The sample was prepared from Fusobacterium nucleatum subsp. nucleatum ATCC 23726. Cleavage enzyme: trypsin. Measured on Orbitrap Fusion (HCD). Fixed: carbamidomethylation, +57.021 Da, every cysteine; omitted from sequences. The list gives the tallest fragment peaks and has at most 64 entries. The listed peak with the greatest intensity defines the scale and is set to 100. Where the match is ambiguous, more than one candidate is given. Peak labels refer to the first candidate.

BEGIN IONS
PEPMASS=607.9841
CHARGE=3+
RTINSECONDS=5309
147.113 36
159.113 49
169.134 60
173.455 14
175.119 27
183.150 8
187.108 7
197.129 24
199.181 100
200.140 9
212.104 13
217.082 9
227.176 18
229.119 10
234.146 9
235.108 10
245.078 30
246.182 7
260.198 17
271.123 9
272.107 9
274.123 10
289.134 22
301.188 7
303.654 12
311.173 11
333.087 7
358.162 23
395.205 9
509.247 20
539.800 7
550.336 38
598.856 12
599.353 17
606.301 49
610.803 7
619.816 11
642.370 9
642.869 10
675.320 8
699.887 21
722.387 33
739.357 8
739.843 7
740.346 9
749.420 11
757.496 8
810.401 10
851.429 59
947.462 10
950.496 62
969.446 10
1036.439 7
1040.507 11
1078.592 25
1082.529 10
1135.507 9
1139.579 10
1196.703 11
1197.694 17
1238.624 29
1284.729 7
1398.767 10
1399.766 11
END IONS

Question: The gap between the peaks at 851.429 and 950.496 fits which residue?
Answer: The spacing comes out at 99.067. That corresponds to valine (V), residue mass 99.068.

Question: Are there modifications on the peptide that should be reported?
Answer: No modifications to list.

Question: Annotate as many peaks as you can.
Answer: 175.119 [y1]; 199.181 [a2]; 227.176 [b2]; 358.162 [internal LDE]; 539.800 [y9²⁺]; 550.336 [y4]; 619.816 [y10²⁺]; 722.387 [y6]; 851.429 [y7]; 950.496 [y8]; 1078.592 [y9]; 1139.579 [b10-H2O]; 1238.624 [y10]

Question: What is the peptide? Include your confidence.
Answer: LLDEICKVEGDYIVR 99%

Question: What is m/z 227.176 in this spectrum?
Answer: For m/z 227.176, the assignment is b2: the first 2 residues (LL), charge 1+.